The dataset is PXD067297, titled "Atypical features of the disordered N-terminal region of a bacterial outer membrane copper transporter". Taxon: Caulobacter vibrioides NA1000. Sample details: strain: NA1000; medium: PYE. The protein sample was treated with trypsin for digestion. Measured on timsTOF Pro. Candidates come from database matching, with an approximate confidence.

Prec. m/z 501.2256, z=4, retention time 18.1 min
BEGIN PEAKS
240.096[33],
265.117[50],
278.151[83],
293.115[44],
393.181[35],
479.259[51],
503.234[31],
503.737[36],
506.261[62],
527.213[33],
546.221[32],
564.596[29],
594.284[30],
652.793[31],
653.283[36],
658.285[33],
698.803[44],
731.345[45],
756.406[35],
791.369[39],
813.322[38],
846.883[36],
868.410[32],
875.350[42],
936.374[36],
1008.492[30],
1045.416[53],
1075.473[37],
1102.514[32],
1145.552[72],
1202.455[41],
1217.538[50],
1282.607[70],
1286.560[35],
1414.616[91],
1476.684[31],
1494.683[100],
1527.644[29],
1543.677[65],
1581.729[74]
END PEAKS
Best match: YEQSPDHHHDHLIDMK
Reliability: firm
Theoretical neutral mass: 2000.8799 Da
Protein match: Ferric uptake regulation protein (fur, A0A0H3C2M1)
Residues: 79-94
Precursor neutral mass: 2000.873 Da
Residues the ladder does not order: Y1-E2, P5-D6, H9-D10, H11-L12, M15-K16
Identified fragments: 265.117 -> a2; 278.151 -> y2; 293.115 -> b2; 393.181 -> y3; 479.259 -> internal DHLI; 503.234 -> internal HDHL; 506.261 -> y4; 527.213 -> internal DHHH; 756.406 -> y6; 791.369 -> y13^2; 846.883 -> y14-17^2; 1008.492 -> y8; 1145.552 -> y9; 1282.607 -> y10; 1476.684 -> y12-18; 1494.683 -> y12; 1581.729 -> y13